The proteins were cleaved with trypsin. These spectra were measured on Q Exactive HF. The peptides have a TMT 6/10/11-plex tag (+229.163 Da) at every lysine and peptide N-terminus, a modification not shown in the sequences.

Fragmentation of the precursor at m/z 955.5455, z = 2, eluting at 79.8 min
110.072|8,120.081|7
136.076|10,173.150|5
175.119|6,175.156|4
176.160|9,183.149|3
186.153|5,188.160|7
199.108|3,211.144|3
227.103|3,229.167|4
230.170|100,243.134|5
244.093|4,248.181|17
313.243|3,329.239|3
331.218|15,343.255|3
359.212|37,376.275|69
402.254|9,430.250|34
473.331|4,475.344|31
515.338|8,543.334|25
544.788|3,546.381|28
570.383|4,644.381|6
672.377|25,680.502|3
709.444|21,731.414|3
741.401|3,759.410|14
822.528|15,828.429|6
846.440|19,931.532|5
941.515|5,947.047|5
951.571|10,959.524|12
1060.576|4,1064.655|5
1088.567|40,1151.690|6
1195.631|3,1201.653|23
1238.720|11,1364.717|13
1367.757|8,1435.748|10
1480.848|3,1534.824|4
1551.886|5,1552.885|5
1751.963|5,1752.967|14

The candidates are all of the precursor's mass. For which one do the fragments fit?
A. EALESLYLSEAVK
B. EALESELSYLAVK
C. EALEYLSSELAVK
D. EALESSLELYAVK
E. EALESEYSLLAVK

EALESSLELYAVK, labeled D.

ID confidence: very high, 99%
Matched peaks: imm. Y at 136.076; cleaved tag at 230.170; int(LE) at 243.134; a1 at 331.218; b1 at 359.212; y1 at 376.275; a2 at 402.254; b2 at 430.250; y2 at 475.344; a3 at 515.338; b3 at 543.334; y3 at 546.381; a4 at 644.381; b4 at 672.377; y4 at 709.444; a5 at 731.414; b5-18 at 741.401; b5 at 759.410; y5 at 822.528; b6-18 at 828.429; b6 at 846.440; a7 at 931.532; b7-18 at 941.515; y6 at 951.571; b7 at 959.524; a8 at 1060.576; y7 at 1064.655; b8 at 1088.567; y8 at 1151.690; b9 at 1201.653; y9 at 1238.720; b10 at 1364.717; y10 at 1367.757; b11 at 1435.748; y11 at 1480.848; b12 at 1534.824; y12 at 1551.886; y12 iso1 at 1552.885